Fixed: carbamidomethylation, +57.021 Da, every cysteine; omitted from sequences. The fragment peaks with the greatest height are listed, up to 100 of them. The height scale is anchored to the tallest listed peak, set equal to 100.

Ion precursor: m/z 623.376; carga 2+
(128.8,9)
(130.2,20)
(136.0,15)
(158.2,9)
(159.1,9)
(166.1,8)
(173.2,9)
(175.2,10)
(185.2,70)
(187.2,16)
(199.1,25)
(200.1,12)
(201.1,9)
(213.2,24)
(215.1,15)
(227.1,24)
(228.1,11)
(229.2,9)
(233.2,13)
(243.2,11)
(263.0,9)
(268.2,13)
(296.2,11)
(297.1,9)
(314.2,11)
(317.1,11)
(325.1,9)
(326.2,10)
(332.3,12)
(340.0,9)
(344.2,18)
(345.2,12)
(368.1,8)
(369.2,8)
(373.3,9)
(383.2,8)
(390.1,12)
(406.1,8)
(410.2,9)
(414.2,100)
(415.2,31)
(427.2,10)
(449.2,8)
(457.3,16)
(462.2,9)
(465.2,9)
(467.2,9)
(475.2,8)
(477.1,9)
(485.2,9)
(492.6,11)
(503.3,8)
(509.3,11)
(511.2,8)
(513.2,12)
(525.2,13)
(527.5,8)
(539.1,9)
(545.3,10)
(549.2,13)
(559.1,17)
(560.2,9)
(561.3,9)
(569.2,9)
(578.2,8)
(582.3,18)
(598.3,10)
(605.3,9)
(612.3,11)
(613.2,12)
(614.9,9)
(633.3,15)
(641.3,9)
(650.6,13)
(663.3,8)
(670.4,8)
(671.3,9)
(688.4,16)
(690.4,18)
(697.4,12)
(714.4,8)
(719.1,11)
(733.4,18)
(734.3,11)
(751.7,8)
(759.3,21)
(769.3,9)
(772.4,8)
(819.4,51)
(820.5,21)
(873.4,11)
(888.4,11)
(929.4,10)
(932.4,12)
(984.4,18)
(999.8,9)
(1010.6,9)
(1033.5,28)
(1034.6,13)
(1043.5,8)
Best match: VLTLEYIPGIK (90%); VITLEYLPGIK (10%)
The I/L forms fit the peaks equally well.
Modified residues: none
Formula: C60H100N12O16
Calculated monoisotopic mass: 1244.7380 Da
Matched intensity: 32%
Backbone bonds with an ion: 7 of 10
Precursor neutral mass: 1244.737 Da
Order not fixed by the main ion series: V1-L2, G9-K11
Matched peaks for the first candidate: 136.0: Y immonium; 185.2: a2; 213.2: b2; 243.2: y2-NH3; 296.2: b3-H2O; 314.2: b3; 414.2: y4; 415.2: y4+i; 427.2: b4; 527.5: y5; 690.4: y6; 819.4: y7; 820.5: y7+i; 929.4: b8; 1033.5: y9; 1034.6: y9+i

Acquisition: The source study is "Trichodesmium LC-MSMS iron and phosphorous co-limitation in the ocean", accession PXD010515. The analysed material came from Trichodesmium erythraeum IMS101. Experimental condition: strain: IMS101. Protease: trypsin. Instrument of acquisition: Orbitrap Fusion. Expect fragment mass errors of up to 0.5 m/z.